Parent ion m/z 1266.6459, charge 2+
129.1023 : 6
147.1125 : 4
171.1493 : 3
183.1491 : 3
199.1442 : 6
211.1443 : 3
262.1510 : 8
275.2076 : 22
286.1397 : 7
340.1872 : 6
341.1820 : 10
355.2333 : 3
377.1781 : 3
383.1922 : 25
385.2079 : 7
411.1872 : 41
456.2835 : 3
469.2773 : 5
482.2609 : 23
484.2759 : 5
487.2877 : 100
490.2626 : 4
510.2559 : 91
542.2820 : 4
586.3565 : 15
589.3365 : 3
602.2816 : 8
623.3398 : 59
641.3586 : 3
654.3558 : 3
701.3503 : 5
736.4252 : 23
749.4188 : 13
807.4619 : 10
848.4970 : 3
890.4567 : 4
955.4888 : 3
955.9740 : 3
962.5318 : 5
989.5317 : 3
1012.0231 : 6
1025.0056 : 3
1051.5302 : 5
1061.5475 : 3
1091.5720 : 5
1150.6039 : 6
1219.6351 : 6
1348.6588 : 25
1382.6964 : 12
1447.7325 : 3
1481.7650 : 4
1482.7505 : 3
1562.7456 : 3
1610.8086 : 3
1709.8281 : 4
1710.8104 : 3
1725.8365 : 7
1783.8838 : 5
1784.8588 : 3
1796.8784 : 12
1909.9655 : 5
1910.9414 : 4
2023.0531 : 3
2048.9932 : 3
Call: [Gln->pyro-Glu]-QEGLVLLADEVYQENVYVPDKK
Conf.: firm
Modified residues: cyclisation to pyroglutamate on the N-terminus
Formula: C115H178N26O38
Precursor error: -0.9 ppm
Matched intensity: 78%
Bond coverage: 17 of 21
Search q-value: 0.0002
Neutral mass: 2531.277 Da
Order not shown by the fragments: Q1-L4, P19-D20
Identified fragments: y(4) at 487.2877, b(5) at 510.2559, b(6) at 623.3398, b(4) at 411.1872, a(4) at 383.1922, a(5) at 482.2609, b(7) at 736.4252, y(2) at 275.2076, y(5) at 586.3565, y(6) at 749.4188, y(11) at 1382.6964, y(15) at 1796.8784, b(8) at 807.4619, internal-PDK at 341.1820, y(14) at 1725.8365, b(11) at 1150.6039, y(1)-18 at 129.1023, y(10) at 1219.6351, y(17)^2 at 1012.0231, y(4)-18 at 469.2773, b(10) at 1051.5302, y(9) at 1091.5720, y(16) at 1909.9655, y(8) at 962.5318, b(16) at 1783.8838, y(12) at 1481.7650, y(1) at 147.1125, y(16)^2 at 955.4888, y(13) at 1610.8086, y(18)^2 at 1061.5475, y(17) at 2023.0531, y(7) at 848.4970

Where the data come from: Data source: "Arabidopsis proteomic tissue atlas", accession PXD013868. The sample was sourced from Arabidopsis thaliana. Recorded for this sample: strain: Columbia-0; genotype: wild type. Proteins were proteolysed with trypsin. Spectra from Q Exactive HF, fragmentation method HCD.